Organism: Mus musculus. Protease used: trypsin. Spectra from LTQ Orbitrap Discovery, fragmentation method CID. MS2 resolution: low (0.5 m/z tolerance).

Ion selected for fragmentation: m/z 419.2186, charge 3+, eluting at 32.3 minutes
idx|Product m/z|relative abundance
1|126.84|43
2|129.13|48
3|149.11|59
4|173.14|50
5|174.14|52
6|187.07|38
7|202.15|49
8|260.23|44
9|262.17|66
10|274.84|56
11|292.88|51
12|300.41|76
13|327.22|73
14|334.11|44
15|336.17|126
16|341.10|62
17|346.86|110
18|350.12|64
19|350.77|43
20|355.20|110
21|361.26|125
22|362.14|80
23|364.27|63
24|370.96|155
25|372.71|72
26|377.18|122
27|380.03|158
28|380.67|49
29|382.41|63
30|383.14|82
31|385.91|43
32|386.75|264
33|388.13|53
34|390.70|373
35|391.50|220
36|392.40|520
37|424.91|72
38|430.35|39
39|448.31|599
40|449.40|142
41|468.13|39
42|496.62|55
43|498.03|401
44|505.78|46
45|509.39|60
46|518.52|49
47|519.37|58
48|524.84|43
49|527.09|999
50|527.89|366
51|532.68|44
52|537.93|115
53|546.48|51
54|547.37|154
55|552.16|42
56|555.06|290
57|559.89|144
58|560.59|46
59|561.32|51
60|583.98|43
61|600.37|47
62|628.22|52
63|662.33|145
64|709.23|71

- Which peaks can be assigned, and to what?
  260.23 = y2; 361.26 = y3; 448.31 = y4; 547.37 = y5; 662.33 = y6; 498.03 = y9(2+); 555.06 = y10(2+); 262.17 = b2; 709.23 = b6; 355.20 = b6(2+); 386.75 = y7-H2O(2+); 449.40 = y4 13C

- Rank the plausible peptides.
    M(ox)NFGKDVSTLK (near certain)

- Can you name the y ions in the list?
  y2, y3, y4, y5, y6, y9 and y10.

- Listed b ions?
  b2 and b6.

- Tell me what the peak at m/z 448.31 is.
  The peak at m/z 448.31 comes from y4, that is, the last 4 residues (STLK), charge 1+.

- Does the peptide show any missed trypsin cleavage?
  Yes, 1: after K5.